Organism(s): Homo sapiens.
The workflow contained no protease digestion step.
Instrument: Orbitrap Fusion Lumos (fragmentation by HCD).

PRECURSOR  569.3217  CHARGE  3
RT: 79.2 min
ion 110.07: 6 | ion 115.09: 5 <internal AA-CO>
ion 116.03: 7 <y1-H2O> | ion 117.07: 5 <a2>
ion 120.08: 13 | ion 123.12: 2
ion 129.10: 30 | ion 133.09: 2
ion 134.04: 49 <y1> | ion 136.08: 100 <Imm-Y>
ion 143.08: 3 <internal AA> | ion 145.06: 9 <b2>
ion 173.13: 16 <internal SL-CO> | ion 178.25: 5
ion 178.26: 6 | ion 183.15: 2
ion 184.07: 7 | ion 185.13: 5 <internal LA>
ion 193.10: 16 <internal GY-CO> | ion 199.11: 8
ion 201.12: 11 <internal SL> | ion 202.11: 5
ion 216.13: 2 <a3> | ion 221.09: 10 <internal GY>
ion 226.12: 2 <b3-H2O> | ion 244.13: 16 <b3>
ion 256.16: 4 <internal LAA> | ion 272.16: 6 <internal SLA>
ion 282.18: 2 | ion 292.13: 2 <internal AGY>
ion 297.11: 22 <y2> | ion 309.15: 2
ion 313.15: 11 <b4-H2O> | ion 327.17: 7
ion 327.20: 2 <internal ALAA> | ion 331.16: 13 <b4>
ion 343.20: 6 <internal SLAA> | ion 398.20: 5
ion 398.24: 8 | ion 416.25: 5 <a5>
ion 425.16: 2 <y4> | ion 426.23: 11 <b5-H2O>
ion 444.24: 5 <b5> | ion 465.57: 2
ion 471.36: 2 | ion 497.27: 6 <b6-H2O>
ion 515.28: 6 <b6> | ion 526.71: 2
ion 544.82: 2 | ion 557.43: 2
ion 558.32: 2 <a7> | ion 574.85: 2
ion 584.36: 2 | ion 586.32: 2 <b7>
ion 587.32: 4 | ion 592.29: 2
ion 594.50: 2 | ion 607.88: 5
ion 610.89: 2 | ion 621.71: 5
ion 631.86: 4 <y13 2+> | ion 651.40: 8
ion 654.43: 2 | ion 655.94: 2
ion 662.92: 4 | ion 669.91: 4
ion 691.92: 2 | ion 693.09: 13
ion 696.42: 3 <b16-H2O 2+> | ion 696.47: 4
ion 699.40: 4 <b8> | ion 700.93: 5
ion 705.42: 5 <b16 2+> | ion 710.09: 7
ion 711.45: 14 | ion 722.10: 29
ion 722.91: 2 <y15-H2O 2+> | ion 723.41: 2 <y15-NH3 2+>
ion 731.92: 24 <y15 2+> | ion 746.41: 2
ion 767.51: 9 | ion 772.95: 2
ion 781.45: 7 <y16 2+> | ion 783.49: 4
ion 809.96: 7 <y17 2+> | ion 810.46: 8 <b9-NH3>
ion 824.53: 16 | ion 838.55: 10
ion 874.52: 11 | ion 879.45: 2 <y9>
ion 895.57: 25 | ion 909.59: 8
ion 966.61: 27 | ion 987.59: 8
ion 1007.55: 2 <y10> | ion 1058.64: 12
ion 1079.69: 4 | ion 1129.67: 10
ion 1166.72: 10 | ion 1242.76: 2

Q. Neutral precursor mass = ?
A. That works out to 1704.943 Da: (m/z − 1.00728) × 3.

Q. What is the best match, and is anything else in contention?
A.
- SGVSLAALKKALAAAGYD | secure

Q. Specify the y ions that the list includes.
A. y1, y2, y4, y9, y10, y13, y15, y16 and y17.